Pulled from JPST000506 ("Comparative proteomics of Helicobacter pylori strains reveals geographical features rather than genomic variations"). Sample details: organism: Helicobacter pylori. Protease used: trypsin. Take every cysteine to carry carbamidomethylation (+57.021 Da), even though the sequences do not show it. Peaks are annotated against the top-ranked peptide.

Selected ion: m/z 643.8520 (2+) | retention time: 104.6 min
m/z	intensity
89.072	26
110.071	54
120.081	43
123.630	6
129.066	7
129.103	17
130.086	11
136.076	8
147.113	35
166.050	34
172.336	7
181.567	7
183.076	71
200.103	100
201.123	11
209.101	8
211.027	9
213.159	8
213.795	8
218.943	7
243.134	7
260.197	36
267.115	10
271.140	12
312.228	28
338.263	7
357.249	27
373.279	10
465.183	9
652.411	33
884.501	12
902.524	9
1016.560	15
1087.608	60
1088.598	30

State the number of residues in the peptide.
Number of residues: 12.

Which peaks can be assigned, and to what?
y1 (147.113), y2 (260.197), y3 (373.279), y8 (902.524), y9 (1016.560), y10 (1087.608), b2 (200.103), b3 (271.140), y1-H2O (129.103), y1-NH3 (130.086), y8-H2O (884.501), b2-NH3 (183.076), int VL (213.159)

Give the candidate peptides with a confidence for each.
1. AQANDDSVLILK | secure, 99%

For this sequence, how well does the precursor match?
+1.3 ppm, based on a calculated m/z of 643.8512.

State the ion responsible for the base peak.
m/z: 200.103 | Ion: b2 | Description: the first 2 residues (AQ), charge 1+

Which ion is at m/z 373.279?
Ion y3 is the peak at m/z 373.279: the last 3 residues (ILK), charge 1+.